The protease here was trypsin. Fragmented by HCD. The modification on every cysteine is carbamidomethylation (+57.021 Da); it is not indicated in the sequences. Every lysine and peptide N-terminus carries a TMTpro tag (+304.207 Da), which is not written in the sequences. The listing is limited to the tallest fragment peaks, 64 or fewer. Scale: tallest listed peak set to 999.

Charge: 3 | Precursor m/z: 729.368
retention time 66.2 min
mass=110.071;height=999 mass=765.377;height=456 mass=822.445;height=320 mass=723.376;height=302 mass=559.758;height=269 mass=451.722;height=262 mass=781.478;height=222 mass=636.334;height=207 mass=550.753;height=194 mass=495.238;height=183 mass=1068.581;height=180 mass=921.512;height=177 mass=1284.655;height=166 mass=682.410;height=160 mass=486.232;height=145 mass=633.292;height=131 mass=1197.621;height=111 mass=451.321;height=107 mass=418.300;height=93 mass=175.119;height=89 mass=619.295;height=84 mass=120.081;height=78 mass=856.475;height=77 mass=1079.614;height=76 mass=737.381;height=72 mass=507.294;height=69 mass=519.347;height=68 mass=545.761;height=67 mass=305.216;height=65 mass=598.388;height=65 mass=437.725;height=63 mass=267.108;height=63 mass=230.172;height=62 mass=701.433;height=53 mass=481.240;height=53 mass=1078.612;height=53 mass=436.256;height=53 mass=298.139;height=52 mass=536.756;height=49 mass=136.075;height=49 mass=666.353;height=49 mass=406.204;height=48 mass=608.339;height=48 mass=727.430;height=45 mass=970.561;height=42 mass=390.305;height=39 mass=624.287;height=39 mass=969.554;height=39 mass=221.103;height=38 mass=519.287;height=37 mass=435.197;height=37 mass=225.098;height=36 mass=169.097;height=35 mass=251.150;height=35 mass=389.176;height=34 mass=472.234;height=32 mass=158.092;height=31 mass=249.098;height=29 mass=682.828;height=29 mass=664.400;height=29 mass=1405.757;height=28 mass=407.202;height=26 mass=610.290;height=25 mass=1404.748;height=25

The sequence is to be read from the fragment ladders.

At charge 3+, a precursor m/z of 729.368 gives a neutral mass of 2185.082 Da.

y series (read from the C-terminus; start 19.018, water plus a proton):
y1 175.119: +156.101 = R
y ion 406.204: +231.085 = a gap (could be A + C(+57.02), in either order)
y ion 519.287: +113.083 = L/I
y ion 666.353: +147.066 = F
y ion 723.376: +57.023 = G
y ion 822.445: +99.069 = V
y ion 921.512: +99.067 = V
y ion 1068.581: +147.069 = F
y ion 1197.621: +129.040 = E
y ion 1284.655: +87.034 = S
Difference between MH+ and the last y ion: 901.43 = a gap (residues unknown)

b-ion ladder, read starting at the N-terminus, from a single proton (1.007):
b1 436.256: +435.249 = M with the terminal +304.21
b2 507.294: +71.038 = A
b3 636.334: +129.040 = E
b4 765.377: +129.043 = E

Given the precursor mass, the b ion at 765.377 and the y ion at 1284.655 break bonds that are 137.06 apart: H

These singly charged ions give only part of the sequence: MAEEHSEFVVGFL[231.085 Da]R. Mass does not tell L from I, so L stands for either.

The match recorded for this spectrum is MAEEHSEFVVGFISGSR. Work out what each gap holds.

231.085: SGS, 231.086 by calculation
Its calculated mass is 2185.080 Da, and the precursor gives 2185.082.

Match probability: 99%
Explained peaks:
H immonium	110.071
F immonium	120.081
y1-NH3	158.092
y1	175.119
int. HS	225.098
int. EH-H2O	249.098
int. EH	267.108
whole tag	305.216
y4-NH3	389.176
y4	406.204
b1	436.256
b5^2	451.722
b6-H2O^2	486.232
b6^2	495.238
b2	507.294
y5	519.287
b7-H2O^2	550.753
b7^2	559.758
a3	608.339
b8-H2O^2	624.287
b8^2	633.292
b3	636.334
y6	666.353
b9^2	682.828
y7	723.376
a4	737.381
b4	765.377
y8	822.445
y9	921.512
y10	1068.581
y11	1197.621
y12	1284.655